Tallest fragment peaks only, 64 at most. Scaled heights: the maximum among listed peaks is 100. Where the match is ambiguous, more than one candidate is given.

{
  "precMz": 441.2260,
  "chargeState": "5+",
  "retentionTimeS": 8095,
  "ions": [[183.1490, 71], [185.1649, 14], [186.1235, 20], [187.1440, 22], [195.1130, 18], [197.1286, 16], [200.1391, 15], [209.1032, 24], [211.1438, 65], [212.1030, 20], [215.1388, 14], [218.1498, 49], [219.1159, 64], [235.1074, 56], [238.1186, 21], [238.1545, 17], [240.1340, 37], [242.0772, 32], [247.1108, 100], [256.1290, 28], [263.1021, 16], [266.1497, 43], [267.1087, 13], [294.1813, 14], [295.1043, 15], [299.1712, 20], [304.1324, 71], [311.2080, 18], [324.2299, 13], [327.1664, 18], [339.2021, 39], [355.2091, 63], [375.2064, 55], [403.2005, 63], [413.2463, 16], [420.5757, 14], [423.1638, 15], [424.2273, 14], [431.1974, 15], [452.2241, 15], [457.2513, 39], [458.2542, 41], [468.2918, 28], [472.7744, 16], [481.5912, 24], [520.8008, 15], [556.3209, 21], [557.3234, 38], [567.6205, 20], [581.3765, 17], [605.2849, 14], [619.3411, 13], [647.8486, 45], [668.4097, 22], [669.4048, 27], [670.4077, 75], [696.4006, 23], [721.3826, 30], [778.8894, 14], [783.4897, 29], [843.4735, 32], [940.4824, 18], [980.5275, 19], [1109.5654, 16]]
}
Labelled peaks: b2 (247.11); b3 (304.13); a2 (219.12); b4 (403.20); y3 (355.21); a4 (375.21); y2 (218.15); y11(2+) (647.85); b4-64 (339.20); b3-64 (240.13); y7 (843.47); y12(2+) (721.38); y4 (468.29); y6 (696.40); y15(3+) (567.62); y8 (980.53); y5 (581.38); y9 (1109.57); int. GKEH (452.22); y2-18 (200.14); y13(2+) (778.89); y10(2+) (619.34)
Candidate sequences:
- M(+15.99)VGVVGSDFGKEHFDLLHAK (near certain)
PTMs: oxidation on M1; Formula: C99H152N26O29S; Theoretical neutral mass: 2201.0939 Da; Share of listed intensity explained: 44%; Cleavages seen: 16 of 19; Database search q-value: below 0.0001; From protein: Carbohydrate kinase, PfkB family (CT0976, Q8KDR9); Location: 46-65; Organism: Chlorobaculum tepidum; Observed mass: 2201.094 Da; Order not shown by the fragments: M1-V2, G6-S7, A19-K20

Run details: The origin of the sample is Chlorobaculum tepidum TLS. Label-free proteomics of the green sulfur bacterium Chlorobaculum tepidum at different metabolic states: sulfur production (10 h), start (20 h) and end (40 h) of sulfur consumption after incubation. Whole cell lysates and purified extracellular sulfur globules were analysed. Experimental condition: material: whole cell lysate; time: 40 hours post incubation. Enzymatic digestion was performed using trypsin. Peptide fragmentation: HCD.